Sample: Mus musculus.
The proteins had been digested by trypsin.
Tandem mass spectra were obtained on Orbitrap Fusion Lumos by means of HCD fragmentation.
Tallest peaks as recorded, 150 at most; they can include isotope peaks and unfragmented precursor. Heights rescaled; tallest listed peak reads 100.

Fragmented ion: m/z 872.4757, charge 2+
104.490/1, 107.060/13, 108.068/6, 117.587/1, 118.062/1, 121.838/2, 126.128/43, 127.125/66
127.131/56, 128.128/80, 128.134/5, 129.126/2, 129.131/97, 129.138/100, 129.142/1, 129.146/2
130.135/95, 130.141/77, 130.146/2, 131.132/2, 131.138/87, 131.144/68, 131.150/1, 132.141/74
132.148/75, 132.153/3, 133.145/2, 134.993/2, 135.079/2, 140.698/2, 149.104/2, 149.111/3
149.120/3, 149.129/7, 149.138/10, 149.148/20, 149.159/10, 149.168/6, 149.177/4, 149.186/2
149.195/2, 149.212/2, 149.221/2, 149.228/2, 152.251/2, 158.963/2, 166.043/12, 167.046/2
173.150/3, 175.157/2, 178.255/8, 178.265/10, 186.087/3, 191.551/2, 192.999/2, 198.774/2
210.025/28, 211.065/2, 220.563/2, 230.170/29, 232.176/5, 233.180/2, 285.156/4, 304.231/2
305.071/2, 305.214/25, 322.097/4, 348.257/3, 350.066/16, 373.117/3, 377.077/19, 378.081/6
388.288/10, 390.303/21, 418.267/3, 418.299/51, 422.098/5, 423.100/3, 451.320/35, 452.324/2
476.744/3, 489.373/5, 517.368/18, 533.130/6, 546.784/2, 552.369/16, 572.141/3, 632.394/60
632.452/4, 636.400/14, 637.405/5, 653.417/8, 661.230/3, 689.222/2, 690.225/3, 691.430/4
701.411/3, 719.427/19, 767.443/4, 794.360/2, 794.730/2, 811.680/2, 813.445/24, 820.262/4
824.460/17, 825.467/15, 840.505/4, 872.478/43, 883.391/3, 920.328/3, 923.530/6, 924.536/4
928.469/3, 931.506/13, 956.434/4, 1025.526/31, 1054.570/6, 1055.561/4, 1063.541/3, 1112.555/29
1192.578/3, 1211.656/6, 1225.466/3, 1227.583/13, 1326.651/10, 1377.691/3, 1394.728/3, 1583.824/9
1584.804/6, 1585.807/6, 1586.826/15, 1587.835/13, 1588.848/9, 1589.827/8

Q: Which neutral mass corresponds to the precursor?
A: From (m/z − 1.00728) × 2 we get 1742.937 Da.

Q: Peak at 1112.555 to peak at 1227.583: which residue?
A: A gap of 115.028 fits aspartate (D), residue mass 115.027.

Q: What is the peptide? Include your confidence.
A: (tmtpro)-LVDSPDC(cam)TTK(tmtpro), probability 0.99

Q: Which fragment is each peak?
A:
* 126.128 = reporter
* 127.125 = reporter
* 127.131 = reporter
* 128.128 = reporter
* 128.134 = reporter
* 129.126 = reporter
* 129.131 = reporter
* 129.138 = reporter
* 129.142 = reporter
* 129.146 = reporter
* 130.135 = reporter
* 130.141 = reporter
* 130.146 = reporter
* 131.132 = reporter
* 131.138 = reporter
* 131.144 = reporter
* 131.150 = reporter
* 132.141 = reporter
* 132.148 = reporter
* 132.153 = reporter
* 133.145 = reporter
* 305.214 = tag ion
* 373.117 = int. PDC(cam)
* 390.303 = a1+
* 418.299 = b1+
* 451.320 = y1+
* 452.324 = y1+ iso1
* 489.373 = a2+
* 517.368 = b2+
* 552.369 = y2+
* 632.394 = b3+
* 653.417 = y3+
* 691.430 = a4+
* 701.411 = b4-H2O+
* 719.427 = b4+
* 813.445 = y4+
* 872.478 = parent++
* 928.469 = y5+
* 931.506 = b6+
* 1025.526 = y6+
* 1112.555 = y7+
* 1192.578 = b8+
* 1227.583 = y8+
* 1326.651 = y9+